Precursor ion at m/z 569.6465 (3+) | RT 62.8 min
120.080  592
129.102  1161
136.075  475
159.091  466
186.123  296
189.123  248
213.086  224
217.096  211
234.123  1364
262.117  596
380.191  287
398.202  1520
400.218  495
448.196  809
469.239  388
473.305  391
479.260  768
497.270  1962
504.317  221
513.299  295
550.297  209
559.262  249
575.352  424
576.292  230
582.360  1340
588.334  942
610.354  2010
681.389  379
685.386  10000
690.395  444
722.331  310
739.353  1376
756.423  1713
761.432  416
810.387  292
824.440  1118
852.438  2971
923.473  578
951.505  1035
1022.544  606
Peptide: NFWKYLVAPDGKVIG
Confidence: near certain
Also possible: -
PTMs: none
Formula: C83H123N19O20
Calculated mass: 1705.9192 Da
Precursor error: -0.9 ppm
Backbone bonds with an ion: 10 of 14
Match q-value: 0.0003
Source protein: Glutathione peroxidase 7 (GPX7, A6QLY2)
Location: 142-156
Stretches of unproven order: N1-F2, G11-V13, I14-G15
Assigned peaks:
  685.386 y7
  852.438 b6
  610.354 int(PDGKVI)
  497.270 int(PDGKV)
  756.423 y8
  398.202 int(PDGK)
  739.353 b5
  234.123 a2
  824.440 a6
  951.505 b7
  588.334 y6
  448.196 b3
  1022.544 b8
  262.117 b2
  120.080 immonium F
  400.218 int(DGKV)
  136.075 immonium Y
  159.091 immonium W
  473.305 y5
  722.331 b5-NH3
  186.123 int(GK)
  559.262 b4-NH3
  189.123 y2
  576.292 b4
  213.086 int(PD)
  504.317 int(KYLV)

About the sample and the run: The material is from Bos taurus. Protease treatment was omitted before the peptides were measured.